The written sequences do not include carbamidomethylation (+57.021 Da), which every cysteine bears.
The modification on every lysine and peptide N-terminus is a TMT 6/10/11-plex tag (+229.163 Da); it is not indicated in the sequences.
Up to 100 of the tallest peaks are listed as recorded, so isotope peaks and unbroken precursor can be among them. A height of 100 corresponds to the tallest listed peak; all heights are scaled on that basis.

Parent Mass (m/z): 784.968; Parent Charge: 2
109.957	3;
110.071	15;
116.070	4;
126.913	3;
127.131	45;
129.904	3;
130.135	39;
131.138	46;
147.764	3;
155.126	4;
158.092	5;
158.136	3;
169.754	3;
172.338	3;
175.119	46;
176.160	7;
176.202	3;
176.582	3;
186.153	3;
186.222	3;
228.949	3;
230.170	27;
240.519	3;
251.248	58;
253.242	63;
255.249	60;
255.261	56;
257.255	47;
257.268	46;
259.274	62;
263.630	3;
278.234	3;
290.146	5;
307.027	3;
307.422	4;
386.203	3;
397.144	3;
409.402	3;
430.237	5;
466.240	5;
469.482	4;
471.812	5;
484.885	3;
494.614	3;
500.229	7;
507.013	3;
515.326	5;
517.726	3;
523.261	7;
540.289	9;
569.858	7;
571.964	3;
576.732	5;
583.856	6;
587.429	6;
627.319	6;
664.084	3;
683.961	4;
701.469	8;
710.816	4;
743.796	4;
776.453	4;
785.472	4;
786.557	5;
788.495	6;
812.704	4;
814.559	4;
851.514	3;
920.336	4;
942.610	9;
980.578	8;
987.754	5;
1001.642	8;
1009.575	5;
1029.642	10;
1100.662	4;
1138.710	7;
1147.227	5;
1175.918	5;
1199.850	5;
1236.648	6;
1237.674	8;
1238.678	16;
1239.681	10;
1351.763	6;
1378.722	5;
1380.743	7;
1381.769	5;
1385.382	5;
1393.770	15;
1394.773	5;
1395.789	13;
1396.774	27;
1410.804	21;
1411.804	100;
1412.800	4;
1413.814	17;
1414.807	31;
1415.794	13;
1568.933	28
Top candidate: KNLQSHLDR (good, 90%)
Modifications: only the fixed ones | Monoisotopic mass: 1567.9200 Da | Taxon: Mytilus galloprovincialis | Observed mass: 1567.921 Da
Assignments:
tag reporter 131.138
y1 175.119
tag reporter 127.131
tag reporter 130.135
precursor 1568.933
cleaved tag 230.170
imm H 110.071
b5 1029.642
b4 942.610
y4 540.289
b2 701.469
y4-NH3 523.261
y5 627.319
b1 587.429
b6 2+ 583.856
y2 290.146
b4 2+ 471.812
b5 2+ 515.326
y1-NH3 158.092
b3 814.559
precursor-NH3 2+ 776.453
y3-NH3 386.203

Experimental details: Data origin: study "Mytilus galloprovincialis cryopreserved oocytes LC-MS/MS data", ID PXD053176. Species of origin: Mytilus galloprovincialis. Digestion was done with trypsin. Instrument for these spectra: LTQ Orbitrap Elite.